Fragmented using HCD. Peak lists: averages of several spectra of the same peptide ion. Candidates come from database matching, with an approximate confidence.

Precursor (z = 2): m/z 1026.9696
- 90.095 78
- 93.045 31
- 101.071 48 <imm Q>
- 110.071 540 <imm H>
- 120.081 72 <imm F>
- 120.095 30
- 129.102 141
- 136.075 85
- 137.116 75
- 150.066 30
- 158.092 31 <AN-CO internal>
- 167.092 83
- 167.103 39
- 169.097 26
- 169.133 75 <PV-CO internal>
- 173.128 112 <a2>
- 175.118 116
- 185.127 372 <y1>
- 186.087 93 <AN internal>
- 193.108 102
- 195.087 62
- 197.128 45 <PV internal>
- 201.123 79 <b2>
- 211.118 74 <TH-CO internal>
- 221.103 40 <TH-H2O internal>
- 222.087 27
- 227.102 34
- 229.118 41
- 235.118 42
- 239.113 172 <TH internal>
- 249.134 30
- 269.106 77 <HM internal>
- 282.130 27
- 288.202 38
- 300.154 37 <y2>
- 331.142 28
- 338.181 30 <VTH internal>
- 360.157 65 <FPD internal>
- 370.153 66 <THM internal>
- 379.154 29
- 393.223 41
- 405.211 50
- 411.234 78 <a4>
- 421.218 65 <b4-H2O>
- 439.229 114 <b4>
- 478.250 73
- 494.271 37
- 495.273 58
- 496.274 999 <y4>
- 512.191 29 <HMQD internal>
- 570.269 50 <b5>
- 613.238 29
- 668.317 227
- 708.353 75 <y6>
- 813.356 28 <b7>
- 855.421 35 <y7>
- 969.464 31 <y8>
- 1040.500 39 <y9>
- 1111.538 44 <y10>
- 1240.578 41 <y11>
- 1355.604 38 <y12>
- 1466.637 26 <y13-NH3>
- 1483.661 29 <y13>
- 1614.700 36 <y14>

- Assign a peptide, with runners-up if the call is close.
    TVTHMQDEAANFPDPVDR(+10.01) | 99%